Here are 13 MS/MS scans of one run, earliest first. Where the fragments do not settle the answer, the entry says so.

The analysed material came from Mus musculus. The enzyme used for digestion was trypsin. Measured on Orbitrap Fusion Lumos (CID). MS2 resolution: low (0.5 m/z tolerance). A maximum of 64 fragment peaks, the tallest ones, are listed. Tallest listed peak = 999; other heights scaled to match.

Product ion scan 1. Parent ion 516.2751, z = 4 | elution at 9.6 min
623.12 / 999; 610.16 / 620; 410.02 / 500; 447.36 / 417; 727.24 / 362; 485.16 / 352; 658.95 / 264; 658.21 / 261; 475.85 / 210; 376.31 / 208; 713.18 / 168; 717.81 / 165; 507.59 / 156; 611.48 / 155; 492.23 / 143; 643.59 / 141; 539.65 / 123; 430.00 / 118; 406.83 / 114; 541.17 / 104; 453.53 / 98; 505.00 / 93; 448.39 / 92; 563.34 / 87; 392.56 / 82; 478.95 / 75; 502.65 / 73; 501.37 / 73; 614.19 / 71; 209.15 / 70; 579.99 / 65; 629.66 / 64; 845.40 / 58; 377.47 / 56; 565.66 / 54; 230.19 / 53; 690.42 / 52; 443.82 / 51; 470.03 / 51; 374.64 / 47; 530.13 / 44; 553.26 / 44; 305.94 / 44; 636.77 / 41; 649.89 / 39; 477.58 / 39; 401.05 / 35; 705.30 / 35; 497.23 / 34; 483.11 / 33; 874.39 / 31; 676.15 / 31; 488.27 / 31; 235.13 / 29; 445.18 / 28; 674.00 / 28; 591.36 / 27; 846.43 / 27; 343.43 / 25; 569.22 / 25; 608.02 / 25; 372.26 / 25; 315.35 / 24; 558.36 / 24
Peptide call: [TMT6plex]-TVAQSEHFDAHYAK[TMT6plex]
ID confidence: 99%
Next best: -
Matched intensity: 59%
Assigned peaks: 376.31 (y1) | 377.47 (y1 isotope) | 406.83 (y8^3+) | 410.02 (y5^2+) | 447.36 (y2) | 448.39 (y2 isotope) | 485.16 (b11^3+) | 492.23 (b7^2+) | 501.37 (b3) | 541.17 (y7^2+) | 610.16 (y3) | 623.12 (b9^2+) | 658.21 (b10^2+) | 674.00 (y9^2+) | 717.81 (y10^2+ or b11-H2O^2+) | 727.24 (b11^2+) | 845.40 (b6) | 846.43 (b6 isotope)

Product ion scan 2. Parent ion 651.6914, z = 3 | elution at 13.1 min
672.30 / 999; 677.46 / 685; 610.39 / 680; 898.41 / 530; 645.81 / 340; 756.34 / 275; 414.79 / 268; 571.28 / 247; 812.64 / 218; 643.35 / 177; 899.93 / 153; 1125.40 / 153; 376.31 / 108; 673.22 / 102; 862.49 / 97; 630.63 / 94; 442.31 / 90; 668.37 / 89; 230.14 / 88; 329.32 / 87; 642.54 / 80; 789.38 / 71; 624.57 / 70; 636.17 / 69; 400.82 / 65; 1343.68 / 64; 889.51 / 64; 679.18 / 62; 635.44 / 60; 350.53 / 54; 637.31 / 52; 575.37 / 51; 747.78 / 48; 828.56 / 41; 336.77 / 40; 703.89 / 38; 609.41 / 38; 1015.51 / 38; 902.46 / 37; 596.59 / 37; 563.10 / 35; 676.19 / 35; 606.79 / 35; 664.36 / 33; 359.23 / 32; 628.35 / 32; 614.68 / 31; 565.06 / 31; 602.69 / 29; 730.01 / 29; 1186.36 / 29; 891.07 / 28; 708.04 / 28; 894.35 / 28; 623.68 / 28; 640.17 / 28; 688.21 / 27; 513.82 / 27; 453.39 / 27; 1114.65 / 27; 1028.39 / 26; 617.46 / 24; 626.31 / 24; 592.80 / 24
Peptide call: [TMT6plex]-VIPENGPAAQDPHK[TMT6plex] with a sodium ion in place of a proton (+21.982 Da) (unlocalised)
ID confidence: 90%
Next best: -
Protein: 2-oxoglutarate dehydrogenase complex component E1 (Ogdh, Q60597)
Assigned peaks: 329.32 (b1) | 359.23 (y1-NH3) | 376.31 (y1) | 442.31 (b2) | 610.39 (y3) | 643.35 (y10^2+) | 645.81 (precursor-H2O^3+) | 668.37 (b4) | 672.30 (b11^2+) | 708.04 (y11^2+) | 756.34 (y12^2+) | 789.38 (b13^2+) | 812.64 (y13^2+) | 1114.65 (y8) | 1343.68 (b11)

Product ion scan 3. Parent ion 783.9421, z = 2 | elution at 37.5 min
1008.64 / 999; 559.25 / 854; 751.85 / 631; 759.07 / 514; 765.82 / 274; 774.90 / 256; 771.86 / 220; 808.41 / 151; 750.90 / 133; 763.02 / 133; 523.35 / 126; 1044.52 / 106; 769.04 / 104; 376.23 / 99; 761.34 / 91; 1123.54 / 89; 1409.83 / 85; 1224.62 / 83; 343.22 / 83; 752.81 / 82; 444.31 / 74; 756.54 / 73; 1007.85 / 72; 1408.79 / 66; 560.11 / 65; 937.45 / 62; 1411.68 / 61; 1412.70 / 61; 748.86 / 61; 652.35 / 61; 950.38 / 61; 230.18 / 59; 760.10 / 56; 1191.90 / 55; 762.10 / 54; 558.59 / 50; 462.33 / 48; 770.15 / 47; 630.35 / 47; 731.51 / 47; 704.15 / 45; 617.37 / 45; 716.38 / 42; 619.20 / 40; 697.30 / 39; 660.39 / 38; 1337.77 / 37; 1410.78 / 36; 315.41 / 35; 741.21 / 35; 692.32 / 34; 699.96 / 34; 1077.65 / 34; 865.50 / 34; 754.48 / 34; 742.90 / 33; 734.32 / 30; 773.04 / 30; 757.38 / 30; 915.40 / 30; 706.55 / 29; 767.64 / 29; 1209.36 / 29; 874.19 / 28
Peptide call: [TMT6plex]-LTN[Deamidated]AEGVEFK[TMT6plex]
ID confidence: 99%
Next best: -
Matched intensity: 45%
Protein: Signal recognition particle subunit SRP72 (Srp72, F8VQC1)
Assigned peaks: 343.22 (b1) | 376.23 (y1) | 444.31 (b2) | 523.35 (y2) | 559.25 (b3) | 560.11 (b3 isotope) | 630.35 (b4) | 652.35 (y3) | 734.32 (y4-NH3) | 774.90 (precursor-H2O^2+) | 808.41 (y5) | 915.40 (b7) | 937.45 (y6) | 1008.64 (y7) | 1044.52 (b8) | 1123.54 (y8) | 1224.62 (y9)

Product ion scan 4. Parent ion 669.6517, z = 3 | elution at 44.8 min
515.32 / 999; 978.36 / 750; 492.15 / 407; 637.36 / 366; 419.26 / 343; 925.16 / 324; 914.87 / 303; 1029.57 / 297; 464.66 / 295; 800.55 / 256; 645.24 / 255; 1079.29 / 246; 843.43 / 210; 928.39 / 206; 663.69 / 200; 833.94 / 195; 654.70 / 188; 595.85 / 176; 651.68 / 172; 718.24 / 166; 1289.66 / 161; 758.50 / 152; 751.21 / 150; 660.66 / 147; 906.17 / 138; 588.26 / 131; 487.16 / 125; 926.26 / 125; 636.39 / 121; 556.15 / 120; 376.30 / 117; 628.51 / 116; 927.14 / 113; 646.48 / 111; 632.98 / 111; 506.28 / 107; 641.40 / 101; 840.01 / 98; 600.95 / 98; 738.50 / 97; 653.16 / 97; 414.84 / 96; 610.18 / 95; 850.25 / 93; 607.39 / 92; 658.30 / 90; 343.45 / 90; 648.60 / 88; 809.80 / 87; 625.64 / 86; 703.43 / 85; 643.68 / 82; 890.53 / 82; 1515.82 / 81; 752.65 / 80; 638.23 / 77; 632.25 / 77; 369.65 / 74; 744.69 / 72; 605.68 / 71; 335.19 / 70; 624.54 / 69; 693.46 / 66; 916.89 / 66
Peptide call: [TMT6plex]-APASLC[Carbamidomethyl]VTPYPEPSEC[Carbamidomethyl]
ID confidence: 90%
Next best: -
Matched intensity: 44%
Protein: Valine--tRNA ligase (Vars1, Q9Z1Q9)
Assigned peaks: 335.19 (b5^2+) | 492.15 (y4) | 506.28 (b8-H2O^2+) | 515.32 (b8^2+) | 636.39 (b10-H2O^2+) | 641.40 (a5) | 645.24 (b10^2+) | 663.69 (precursor-H2O^3+) | 718.24 (y6) | 758.50 (b12^2+) | 906.17 (b15-H2O^2+) | 914.87 (b15^2+) | 928.39 (b7) | 978.36 (y8) | 1029.57 (b8) | 1079.29 (y9) | 1289.66 (b10) | 1515.82 (b12)

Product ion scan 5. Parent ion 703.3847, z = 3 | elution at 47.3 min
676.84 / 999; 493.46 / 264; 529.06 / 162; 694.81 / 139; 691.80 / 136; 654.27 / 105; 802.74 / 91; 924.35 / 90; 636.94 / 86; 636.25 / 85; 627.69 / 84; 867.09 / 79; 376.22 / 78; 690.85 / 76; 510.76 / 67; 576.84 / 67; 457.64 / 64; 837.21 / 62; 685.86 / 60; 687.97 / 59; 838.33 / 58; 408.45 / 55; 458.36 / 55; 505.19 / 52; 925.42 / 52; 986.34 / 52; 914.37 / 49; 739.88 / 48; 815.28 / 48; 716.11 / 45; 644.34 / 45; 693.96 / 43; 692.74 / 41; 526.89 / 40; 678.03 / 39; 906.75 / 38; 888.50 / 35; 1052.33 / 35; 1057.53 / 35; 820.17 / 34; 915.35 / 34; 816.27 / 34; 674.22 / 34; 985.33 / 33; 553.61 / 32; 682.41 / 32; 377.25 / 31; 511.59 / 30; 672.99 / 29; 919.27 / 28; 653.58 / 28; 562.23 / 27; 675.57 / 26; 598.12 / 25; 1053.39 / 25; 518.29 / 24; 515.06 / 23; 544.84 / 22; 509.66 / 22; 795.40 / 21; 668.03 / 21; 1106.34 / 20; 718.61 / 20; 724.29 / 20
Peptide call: [TMT6plex]-TNLSAVVAAQSNW[Dioxidation]EK[TMT6plex]
ID confidence: 70%
Next best: -
Assigned peaks: 376.22 (y1) | 493.46 (b8^2+) | 505.19 (y2) | 529.06 (b9^2+) | 562.23 (y7^2+) | 627.69 (b11-H2O^2+ or b11-NH3^2+) | 636.25 (b11^2+) | 802.74 (b13^2+) | 815.28 (b6) | 837.21 (y4) | 914.37 (b7) | 915.35 (b7 isotope) | 924.35 (y5) | 925.42 (y5 isotope) | 1052.33 (y6) | 1053.39 (y6 isotope)

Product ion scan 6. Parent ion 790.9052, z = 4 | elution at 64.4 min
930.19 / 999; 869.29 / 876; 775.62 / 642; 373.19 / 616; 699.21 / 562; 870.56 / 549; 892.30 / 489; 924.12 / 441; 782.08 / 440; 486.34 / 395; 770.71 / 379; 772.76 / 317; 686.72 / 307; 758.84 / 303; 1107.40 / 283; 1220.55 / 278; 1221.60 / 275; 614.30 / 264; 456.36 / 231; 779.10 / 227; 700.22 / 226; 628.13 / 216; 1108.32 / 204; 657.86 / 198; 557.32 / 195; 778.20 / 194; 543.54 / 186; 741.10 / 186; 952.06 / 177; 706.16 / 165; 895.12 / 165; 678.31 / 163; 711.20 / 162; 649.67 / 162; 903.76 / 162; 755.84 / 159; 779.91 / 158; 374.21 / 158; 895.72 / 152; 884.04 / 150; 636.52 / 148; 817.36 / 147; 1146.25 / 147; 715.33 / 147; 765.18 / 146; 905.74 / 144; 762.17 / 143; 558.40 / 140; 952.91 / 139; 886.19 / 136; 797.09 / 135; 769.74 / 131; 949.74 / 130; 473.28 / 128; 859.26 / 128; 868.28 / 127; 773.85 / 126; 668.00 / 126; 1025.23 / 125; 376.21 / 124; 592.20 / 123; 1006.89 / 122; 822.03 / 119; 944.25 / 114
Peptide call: [TMT6plex]-LISPASAPGSM[Oxidation]GGPVPGNNSSSSFSAAIPTR selected as M+1
ID confidence: 75%
Next best: [TMT6plex]-LISPASAP[Oxidation]GSMGGPVPGNNSSSSFSAAIPTR selected as M+1, 10%
Protein: TBC1 domain family member 5 (Tbc1d5, Q80XQ2)
Assigned peaks (best match): 373.19 (y3) | 374.21 (y3 isotope) | 456.36 (b2) | 486.34 (y4) | 543.54 (b3) | 557.32 (y5) | 715.33 (y7) | 775.62 (b15-H2O^2+) | 797.09 (y16^2+) | 869.29 (b7) | 895.12 (y18^2+) | 952.06 (y20^2+) | 1146.25 (y24^2+)

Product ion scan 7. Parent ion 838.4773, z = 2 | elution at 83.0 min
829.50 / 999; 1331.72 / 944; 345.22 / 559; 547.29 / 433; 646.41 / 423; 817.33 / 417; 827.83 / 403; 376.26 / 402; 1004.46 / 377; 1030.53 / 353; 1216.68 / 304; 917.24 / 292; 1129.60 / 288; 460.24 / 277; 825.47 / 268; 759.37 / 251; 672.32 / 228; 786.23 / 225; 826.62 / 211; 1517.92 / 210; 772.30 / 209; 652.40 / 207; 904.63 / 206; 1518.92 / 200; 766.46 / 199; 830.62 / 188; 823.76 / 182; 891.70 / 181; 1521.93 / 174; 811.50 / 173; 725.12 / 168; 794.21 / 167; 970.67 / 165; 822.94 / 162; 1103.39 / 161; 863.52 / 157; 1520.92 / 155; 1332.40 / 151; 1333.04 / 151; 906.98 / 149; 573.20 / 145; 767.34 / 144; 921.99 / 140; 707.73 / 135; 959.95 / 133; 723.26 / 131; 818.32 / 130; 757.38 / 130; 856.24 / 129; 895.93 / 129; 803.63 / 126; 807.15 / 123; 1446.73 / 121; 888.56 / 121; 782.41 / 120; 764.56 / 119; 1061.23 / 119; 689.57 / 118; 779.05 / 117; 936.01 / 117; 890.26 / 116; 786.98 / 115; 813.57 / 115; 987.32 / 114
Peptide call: [TMT6plex]-N[Deamidated]DIVNMLVGNK[TMT6plex]
ID confidence: 99%
Next best: -
Matched intensity: 42%
Protein: Ras-related protein Rab-18 (Rab18, P35293)
Assigned peaks: 345.22 (b1) | 376.26 (y1) | 460.24 (b2) | 547.29 (y3) | 573.20 (b3) | 646.41 (y4) | 672.32 (b4) | 759.37 (y5) | 829.50 (precursor-H2O^2+) | 1004.46 (y7) | 1030.53 (b7) | 1129.60 (b8) | 1216.68 (y9) | 1331.72 (y10)

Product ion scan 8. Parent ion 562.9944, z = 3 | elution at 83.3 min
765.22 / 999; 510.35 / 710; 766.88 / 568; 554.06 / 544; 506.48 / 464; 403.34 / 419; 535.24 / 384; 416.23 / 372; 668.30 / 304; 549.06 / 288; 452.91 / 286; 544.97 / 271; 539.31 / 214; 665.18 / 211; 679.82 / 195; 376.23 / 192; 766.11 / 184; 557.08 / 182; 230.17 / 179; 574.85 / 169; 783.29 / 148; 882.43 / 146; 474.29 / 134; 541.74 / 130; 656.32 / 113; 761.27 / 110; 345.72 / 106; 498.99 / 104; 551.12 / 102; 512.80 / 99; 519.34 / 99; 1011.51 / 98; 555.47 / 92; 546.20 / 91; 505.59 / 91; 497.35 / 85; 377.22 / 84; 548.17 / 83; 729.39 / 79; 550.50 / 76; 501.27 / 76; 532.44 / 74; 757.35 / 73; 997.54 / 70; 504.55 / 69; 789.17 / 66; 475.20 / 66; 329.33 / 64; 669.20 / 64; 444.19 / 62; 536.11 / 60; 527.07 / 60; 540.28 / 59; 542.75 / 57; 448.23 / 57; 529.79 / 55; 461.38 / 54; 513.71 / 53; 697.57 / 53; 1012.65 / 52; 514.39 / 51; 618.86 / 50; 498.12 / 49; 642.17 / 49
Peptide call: no confident match

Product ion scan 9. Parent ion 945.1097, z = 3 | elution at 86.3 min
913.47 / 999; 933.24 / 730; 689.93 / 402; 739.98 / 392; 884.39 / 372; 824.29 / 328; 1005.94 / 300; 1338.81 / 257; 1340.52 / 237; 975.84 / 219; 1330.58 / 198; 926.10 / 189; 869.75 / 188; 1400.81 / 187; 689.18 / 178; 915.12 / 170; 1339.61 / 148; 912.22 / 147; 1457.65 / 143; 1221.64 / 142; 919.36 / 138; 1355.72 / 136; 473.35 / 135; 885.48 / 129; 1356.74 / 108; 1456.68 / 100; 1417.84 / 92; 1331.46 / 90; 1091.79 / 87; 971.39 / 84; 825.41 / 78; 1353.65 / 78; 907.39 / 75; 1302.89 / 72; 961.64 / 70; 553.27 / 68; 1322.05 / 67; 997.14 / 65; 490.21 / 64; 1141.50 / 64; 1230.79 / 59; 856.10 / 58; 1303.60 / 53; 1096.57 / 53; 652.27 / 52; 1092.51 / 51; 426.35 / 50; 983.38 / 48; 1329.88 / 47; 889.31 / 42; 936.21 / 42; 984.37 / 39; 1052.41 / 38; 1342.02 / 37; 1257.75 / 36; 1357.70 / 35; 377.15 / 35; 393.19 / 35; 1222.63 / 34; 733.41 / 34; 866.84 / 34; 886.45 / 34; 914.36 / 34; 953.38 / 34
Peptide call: [TMT6plex]-YC[Carbamidomethyl]VGDEVSMADVC[Carbamidomethyl]LVPQVANAER and a sodium ion in place of a proton (+21.982 Da), position not fixed by the fragments
ID confidence: 90%
Next best: -
Protein: Maleylacetoacetate isomerase (Gstz1, Q9WVL0)
Assigned peaks: 393.19 (b1) | 553.27 (b2) | 652.27 (b3) | 739.98 (b11^2+) | 824.29 (b5) | 825.41 (b5 isotope) | 869.75 (b13^2+) | 884.39 (y8) | 885.48 (y8 isotope) | 926.10 (b14^2+) | 953.38 (b6) | 975.84 (b15^2+) | 983.38 (y9) | 1005.94 (y18^2+) | 1052.41 (b7) | 1091.79 (y20^2+) | 1096.57 (y10) | 1330.58 (b22^2+) | 1355.72 (y12) | 1356.74 (y12 isotope)

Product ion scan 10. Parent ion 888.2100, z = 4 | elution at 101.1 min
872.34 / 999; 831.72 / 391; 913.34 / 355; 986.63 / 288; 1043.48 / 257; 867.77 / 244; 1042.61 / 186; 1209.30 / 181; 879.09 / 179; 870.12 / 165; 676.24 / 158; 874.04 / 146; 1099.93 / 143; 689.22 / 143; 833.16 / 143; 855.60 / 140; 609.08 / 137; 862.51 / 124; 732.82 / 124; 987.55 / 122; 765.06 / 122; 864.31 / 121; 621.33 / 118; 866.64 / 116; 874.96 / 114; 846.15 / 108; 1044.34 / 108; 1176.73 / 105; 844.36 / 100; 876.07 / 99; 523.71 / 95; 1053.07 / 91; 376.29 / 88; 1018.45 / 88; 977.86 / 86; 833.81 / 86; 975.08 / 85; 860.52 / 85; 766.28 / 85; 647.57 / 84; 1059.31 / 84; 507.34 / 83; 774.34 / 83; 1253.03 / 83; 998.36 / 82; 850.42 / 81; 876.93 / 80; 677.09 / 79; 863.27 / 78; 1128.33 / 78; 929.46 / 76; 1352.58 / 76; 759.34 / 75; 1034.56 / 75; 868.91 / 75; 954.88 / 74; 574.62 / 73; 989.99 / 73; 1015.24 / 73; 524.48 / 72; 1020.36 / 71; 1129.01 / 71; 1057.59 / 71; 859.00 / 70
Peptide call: [TMT6plex]-AK[TMT6plex]TTADEWGENYFLIGPYFEHNMK[TMT6plex] selected as M+1
ID confidence: 95%
Next best: -
Matched intensity: 26%
Protein: Glycogen [starch] synthase, liver (Gys2, Q8VCB3)
Assigned peaks: 376.29 (y1) | 507.34 (y2) | 621.33 (y3) | 759.34 (b3) | 774.34 (b10^2+) | 831.72 (b11^2+) | 860.52 (b4) | 913.34 (b12^2+) | 986.63 (b13^2+) | 1034.56 (y6) | 1043.48 (b14^2+) | 1099.93 (b15^2+) | 1128.33 (b16^2+) | 1176.73 (b17^2+)

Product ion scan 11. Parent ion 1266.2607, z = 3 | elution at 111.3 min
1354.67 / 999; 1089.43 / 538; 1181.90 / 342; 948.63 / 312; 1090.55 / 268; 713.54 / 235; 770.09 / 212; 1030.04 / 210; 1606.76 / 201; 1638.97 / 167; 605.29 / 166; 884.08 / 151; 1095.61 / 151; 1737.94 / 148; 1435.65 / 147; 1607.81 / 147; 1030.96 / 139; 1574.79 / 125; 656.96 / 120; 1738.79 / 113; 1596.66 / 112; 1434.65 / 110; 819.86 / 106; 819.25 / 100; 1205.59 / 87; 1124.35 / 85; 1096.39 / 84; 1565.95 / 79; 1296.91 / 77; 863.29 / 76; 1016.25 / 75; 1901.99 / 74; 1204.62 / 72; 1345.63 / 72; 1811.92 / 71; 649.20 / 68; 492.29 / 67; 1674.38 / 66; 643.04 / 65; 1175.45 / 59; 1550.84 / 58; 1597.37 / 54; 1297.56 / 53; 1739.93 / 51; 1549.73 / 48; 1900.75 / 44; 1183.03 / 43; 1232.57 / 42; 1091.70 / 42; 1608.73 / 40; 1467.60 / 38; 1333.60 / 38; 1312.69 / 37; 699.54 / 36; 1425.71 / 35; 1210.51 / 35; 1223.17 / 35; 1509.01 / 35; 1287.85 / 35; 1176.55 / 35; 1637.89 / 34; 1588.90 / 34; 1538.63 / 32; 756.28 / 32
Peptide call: [TMT6plex]-MMLPPEC[Carbamidomethyl]SHLLVEEYMGDTEDPETLQAQFR selected as M+1
ID confidence: 99%
Next best: -
Matched intensity: 72%
Protein: Pyrethroid hydrolase Ces2a (Ces2a, Q8QZR3)
Assigned peaks: 492.29 (b2) | 605.29 (b3) | 649.20 (y5) | 656.96 (b9^2+) | 713.54 (b10^2+) | 770.09 (b11^2+) | 819.86 (b12^2+) | 863.29 (y7) | 884.08 (b13^2+) | 948.63 (b14^2+) | 1030.04 (b15^2+) | 1089.43 (y9) | 1090.55 (y9 isotope) | 1095.61 (b16^2+) | 1124.35 (b17^2+) | 1175.45 (b8) | 1176.55 (b8 isotope) | 1181.90 (b18^2+) | 1204.62 (y10) | 1223.17 (b19-H2O^2+) | 1296.91 (b20^2+) | 1312.69 (b9) | 1333.60 (y11) | 1354.67 (y23^2+) | 1425.71 (b10) | 1434.65 (y12 or y24^2+) | 1549.73 (y13) | 1550.84 (y13 isotope) | 1596.66 (y27^2+) | 1606.76 (y14) | 1607.81 (y14 isotope) | 1637.89 (b12) | 1737.94 (b28^2+ or y15) | 1900.75 (y16)

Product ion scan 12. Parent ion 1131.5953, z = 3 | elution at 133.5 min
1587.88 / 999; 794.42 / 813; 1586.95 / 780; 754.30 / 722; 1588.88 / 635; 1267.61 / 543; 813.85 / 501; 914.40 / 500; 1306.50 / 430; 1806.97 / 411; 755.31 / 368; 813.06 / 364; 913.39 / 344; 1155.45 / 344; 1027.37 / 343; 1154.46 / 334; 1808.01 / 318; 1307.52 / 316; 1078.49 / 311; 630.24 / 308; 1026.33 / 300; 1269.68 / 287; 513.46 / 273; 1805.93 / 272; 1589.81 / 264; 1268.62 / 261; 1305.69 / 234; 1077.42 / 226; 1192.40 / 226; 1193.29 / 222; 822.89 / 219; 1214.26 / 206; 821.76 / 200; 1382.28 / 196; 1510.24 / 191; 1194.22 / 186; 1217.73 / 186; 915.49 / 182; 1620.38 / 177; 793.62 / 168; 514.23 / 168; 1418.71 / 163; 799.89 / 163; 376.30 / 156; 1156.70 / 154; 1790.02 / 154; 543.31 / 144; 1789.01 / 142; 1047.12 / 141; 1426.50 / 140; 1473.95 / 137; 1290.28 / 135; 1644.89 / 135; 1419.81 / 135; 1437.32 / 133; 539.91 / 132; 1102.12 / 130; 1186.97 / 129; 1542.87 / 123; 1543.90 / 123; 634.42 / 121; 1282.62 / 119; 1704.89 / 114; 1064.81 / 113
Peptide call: [TMT6plex]-ILSSPWLQIC[Carbamidomethyl]NTYPALLDYC[Carbamidomethyl]PGSHK[TMT6plex] selected as M+1
ID confidence: 95%
Next best: -
Matched intensity: 36%
Protein: Cytochrome P450 2C37 (Cyp2c37, P56654)
Assigned peaks: 376.30 (y1) | 543.31 (b3) | 630.24 (b4) | 634.42 (b9^2+) | 754.30 (y5) | 755.31 (y5 isotope) | 793.62 (y12^2+) | 813.06 (b12-H2O^2+) | 821.76 (b12^2+) | 913.39 (b6) | 914.40 (y6) | 915.49 (y6 isotope) | 1026.33 (b7) | 1077.42 (y7) | 1154.46 (b8) | 1192.40 (y8) | 1267.61 (b9) | 1268.62 (b9 isotope) | 1305.69 (y9) | 1418.71 (y10) | 1419.81 (y10 isotope) | 1805.93 (b13)

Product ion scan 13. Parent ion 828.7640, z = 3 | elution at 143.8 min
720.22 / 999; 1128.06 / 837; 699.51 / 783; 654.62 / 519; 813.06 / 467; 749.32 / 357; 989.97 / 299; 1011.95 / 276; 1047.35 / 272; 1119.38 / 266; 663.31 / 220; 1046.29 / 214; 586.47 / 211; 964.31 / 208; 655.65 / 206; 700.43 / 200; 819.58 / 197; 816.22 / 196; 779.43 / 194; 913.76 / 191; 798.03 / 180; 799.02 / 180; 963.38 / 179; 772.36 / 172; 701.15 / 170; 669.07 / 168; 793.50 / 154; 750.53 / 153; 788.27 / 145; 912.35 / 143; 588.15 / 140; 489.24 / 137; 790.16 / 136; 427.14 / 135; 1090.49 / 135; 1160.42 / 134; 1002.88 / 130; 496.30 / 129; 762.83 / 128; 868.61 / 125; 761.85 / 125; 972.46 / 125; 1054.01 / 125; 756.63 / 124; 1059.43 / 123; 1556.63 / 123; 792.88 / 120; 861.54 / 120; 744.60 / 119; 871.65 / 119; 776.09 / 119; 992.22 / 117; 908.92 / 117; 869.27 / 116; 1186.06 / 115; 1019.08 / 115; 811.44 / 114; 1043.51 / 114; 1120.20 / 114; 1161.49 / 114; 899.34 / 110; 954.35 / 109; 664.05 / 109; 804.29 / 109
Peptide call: [TMT6plex]-GTVVIPTLDSLLFDNYEFPD
ID confidence: 60%
Next best: -
Assigned peaks: 489.24 (y4-H2O) | 586.47 (b4) | 654.62 (b11-H2O^2+) | 663.31 (b11^2+) | 699.51 (b5) | 700.43 (b5 isotope) | 720.22 (b12^2+) | 793.50 (b13^2+) | 899.34 (y7) | 989.97 (b16^2+) | 1046.29 (y8) | 1054.01 (b17^2+) | 1128.06 (b18^2+)